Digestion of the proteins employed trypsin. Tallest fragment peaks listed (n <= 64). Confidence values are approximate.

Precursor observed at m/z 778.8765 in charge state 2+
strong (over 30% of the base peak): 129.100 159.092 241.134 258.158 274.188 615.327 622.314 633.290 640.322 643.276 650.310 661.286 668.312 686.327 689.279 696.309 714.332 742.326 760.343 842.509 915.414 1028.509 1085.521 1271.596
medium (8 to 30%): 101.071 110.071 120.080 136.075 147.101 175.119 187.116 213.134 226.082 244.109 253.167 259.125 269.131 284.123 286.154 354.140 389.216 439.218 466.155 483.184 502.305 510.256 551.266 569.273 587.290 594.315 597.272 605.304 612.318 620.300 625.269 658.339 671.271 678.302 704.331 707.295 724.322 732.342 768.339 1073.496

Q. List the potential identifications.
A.
1) WVWGLFEEAYEK	almost certain

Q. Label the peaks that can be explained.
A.
ion	m/z
immonium F	120.080
immonium Y	136.075
immonium W	159.092
a2	258.158
y2-NH3	259.125
b2	286.154
y3	439.218
y4	510.256
y6	768.339
y7	915.414
y8	1028.509
y9	1085.521
y10	1271.596

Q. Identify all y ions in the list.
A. y3, y4, y6, y7, y8, y9 and y10.

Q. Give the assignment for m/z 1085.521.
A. The signal at m/z 1085.521 is annotated y9: the last 9 residues (GLFEEAYEK), charge 1+.

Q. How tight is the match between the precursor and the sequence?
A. Calculation gives m/z 778.8746, hence an error of +2.4 ppm.

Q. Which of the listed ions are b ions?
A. b2.